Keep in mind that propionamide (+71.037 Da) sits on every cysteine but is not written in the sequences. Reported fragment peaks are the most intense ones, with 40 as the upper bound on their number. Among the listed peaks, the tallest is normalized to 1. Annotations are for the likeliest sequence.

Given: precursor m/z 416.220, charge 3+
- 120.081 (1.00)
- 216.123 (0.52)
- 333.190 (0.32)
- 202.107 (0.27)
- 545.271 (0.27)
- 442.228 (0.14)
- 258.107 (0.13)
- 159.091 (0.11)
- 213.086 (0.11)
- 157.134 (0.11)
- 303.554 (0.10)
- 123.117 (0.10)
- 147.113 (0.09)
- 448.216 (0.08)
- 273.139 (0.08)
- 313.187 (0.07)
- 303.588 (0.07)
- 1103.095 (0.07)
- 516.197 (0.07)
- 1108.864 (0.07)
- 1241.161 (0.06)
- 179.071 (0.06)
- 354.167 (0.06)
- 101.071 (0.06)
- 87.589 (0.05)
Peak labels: 147.113 [y1]; 333.190 [y2]; 448.216 [y3]; 545.271 [y4]; 273.139 [y4++]; 313.187 [b3]; 442.228 [b4]; 157.134 [a2]; 213.086 [internal PD]; 258.107 [internal QE]; 101.071 [imm Q]; 120.081 [imm F]; 159.091 [imm W]
Sequence: ALQELFPDWK (99%)
Chemical formula: C60H87N13O16
Calculated mass: 1245.6394 Da
Bonds covered: 6 of 9
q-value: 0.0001
Source protein: Electron transfer flavoprotein-ubiquinone oxidoreductase, mitochondrial (ETFDH, Q2KIG0)
Species: Bos taurus
Precursor neutral mass: 1245.638 Da

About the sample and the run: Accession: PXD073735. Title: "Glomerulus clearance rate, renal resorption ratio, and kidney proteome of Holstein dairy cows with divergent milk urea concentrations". organism=Bos taurus. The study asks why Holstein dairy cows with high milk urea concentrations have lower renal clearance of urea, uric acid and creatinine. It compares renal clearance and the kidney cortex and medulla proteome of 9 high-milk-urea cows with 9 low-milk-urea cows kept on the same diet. The sample: strain: German Holstein; material: kidney cortex and medulla; medium: total mixed ration, 15% crude protein. The proteins underwent trypsin digestion. Source instrument: Q Exactive HF.